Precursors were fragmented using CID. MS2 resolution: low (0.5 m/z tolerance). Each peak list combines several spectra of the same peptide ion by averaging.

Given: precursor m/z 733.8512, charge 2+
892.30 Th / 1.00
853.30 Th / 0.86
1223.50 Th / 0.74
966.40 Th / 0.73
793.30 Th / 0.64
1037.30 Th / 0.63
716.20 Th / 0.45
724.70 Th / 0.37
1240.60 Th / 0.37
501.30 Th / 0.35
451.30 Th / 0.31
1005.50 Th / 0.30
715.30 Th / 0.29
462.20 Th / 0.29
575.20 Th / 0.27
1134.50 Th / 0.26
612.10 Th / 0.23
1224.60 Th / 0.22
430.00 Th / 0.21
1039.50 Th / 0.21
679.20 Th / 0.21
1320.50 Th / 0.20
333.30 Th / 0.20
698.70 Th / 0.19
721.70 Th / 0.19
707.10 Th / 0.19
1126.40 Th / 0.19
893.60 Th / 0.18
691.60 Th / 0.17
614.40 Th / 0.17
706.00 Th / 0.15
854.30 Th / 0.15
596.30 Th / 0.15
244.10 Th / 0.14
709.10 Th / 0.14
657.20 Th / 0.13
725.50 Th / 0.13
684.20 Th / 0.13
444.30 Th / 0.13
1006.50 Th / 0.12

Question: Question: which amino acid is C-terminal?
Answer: The residue is lysine (K).

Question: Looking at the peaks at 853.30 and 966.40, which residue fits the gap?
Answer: The difference is 113.10, which corresponds to leucine or isoleucine (L/I), residue mass 113.08.

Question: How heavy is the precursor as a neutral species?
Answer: That works out to 1465.688 Da: (m/z − 1.00728) × 2.

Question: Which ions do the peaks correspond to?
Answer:
* 333.30 = y2 +WK
* 462.20 = y3 +E
* 575.20 = y4 +L
* 853.30 = y6 +DY
* 966.40 = y7 +I
* 1037.30 = y8 +A
* 1223.50 = y9 +W
* 244.10 = b2 +DQ
* 430.00 = b3 +W
* 501.30 = b4 +A
* 892.30 = b7 +IDY
* 1005.50 = b8 +L
* 1134.50 = b9 +E
* 1320.50 = b10 +W
* 724.70 = precursor-H2O^2
* 854.30 = y6 13C
* 1006.50 = b8 13C
* 1224.60 = y9 13C

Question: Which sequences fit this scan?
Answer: DQWAIDYLEWK (confidence 99%)

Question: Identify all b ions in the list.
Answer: b2, b3, b4, b7, b8, b9 and b10.